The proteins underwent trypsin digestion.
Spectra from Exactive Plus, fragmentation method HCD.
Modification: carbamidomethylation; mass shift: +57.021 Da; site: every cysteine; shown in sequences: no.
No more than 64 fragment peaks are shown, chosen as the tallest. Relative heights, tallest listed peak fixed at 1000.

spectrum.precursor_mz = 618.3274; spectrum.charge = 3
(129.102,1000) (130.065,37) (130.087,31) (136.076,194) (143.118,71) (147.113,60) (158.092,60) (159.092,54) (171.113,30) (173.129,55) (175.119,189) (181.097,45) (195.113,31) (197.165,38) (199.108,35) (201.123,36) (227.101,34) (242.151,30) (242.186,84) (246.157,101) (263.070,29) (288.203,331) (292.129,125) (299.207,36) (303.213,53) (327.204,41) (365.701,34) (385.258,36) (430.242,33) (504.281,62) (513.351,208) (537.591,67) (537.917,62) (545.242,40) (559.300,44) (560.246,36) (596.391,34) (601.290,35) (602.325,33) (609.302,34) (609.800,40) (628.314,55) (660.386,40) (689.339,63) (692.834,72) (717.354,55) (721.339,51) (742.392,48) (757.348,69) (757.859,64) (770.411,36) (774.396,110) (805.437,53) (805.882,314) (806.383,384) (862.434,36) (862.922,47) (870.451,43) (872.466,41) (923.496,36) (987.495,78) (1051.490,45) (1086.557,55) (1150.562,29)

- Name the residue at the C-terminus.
  Lysine, written K.

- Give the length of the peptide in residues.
  15 residues long.

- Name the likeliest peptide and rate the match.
  IKGIYQVDM[+15.9949]EM[+15.9949]PIRK (almost certain)

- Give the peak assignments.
  147.113  y1
303.213  y2
513.351  y4
660.386  y5
1051.490  y8
1150.562  y9
721.339  y11 2+
870.451  y14 2+
242.186  b2
299.207  b3
129.102  y1-H2O
130.087  y1-NH3
596.391  y5-CH4SO
872.466  y7-CH4SO
987.495  y8-CH4SO
1086.557  y9-CH4SO
504.281  IYQV internal
136.076  Imm-Y

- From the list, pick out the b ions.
  b2 and b3.

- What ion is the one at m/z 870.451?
  The ion y14 2+ gives the peak at m/z 870.451; it corresponds to the last 14 residues (KGIYQVDMEMPIRK), charge 2+.